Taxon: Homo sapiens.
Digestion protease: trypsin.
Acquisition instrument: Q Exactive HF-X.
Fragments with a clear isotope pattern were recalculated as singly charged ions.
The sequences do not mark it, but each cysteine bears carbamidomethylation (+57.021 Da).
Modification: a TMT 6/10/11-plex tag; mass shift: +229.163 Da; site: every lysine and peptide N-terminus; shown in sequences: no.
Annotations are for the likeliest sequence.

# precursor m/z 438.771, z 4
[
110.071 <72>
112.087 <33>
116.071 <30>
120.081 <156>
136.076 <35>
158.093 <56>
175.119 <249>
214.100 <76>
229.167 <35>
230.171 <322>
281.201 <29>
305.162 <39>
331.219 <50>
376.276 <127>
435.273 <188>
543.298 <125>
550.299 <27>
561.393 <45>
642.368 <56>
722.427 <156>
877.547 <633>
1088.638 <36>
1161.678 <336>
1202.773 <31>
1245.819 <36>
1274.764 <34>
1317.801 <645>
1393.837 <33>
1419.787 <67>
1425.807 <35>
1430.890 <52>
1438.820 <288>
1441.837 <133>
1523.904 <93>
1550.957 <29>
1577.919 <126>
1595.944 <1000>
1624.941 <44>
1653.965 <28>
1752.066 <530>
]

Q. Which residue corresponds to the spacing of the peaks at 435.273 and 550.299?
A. The interval measures 115.026 and matches aspartate (D), residue mass 115.027.

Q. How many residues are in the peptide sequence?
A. 8 residues.

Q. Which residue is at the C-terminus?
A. That is arginine (R).

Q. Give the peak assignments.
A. imm(R-NH3) at 112.09, imm(F) at 120.08, y1-NH3 at 158.09, y1 at 175.12, intact tag at 230.17, y2-NH3 at 305.16, a1 at 331.22, y3 at 435.27, y4 at 550.30, b4 at 1202.77, b5 at 1317.80, b6 at 1430.89, p at 1752.07

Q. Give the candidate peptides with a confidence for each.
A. EKKEDIFR - 0.99

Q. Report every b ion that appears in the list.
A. b4, b5 and b6.

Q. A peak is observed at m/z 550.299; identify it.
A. The identity of the m/z 550.299 peak is y4: the last 4 residues (DIFR), charge 1+.

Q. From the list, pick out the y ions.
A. y1, y3 and y4.